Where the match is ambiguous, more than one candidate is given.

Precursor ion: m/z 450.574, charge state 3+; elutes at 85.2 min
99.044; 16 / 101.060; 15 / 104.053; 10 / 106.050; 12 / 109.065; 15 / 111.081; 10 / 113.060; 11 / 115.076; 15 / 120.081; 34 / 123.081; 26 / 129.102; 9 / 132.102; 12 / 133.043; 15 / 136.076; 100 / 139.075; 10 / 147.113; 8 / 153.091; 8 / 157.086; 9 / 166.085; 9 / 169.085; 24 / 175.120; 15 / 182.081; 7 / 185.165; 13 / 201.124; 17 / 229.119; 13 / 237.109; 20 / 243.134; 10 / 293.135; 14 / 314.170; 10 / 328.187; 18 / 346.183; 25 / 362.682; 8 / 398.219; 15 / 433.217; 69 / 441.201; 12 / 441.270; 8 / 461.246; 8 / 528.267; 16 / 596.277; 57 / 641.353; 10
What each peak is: 175.12 = y1 +R, 346.18 = y3 +GN, 433.22 = y4 +S, 596.28 = y5 +Y, 229.12 = b2 +LD, 328.19 = b3 +V, 441.27 = b4 +I, 641.35 = b6 +EA, 201.12 = a2, 243.13 = internal IE, 314.17 = internal IEA, 136.08 = Y immonium
Candidate sequences:
* LDVIEALYSGNR [0.99]
Molecular formula: C59H96N16O20
Explained intensity: 48%
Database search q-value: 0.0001
From protein: Pyruvate-flavodoxin oxidoreductase (GL50803_0017063, A8B852)
Protein positions: 342-353
Species: Giardia intestinalis
Observed mass: 1348.700 Da
Residues the ladder does not order: L1-D2, E5-A6, G10-N11

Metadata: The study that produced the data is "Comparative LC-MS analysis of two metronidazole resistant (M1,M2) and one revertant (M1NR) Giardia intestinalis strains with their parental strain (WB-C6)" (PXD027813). The material is from Giardia lamblia ATCC 50803. Conditions of this sample: material: trophozoite cells; medium: TYI-S-33; strain: WB-C6; genotype: parental, metronidazole sensitive. The enzyme used for digestion was trypsin. Instrument: Q Exactive Plus, HCD.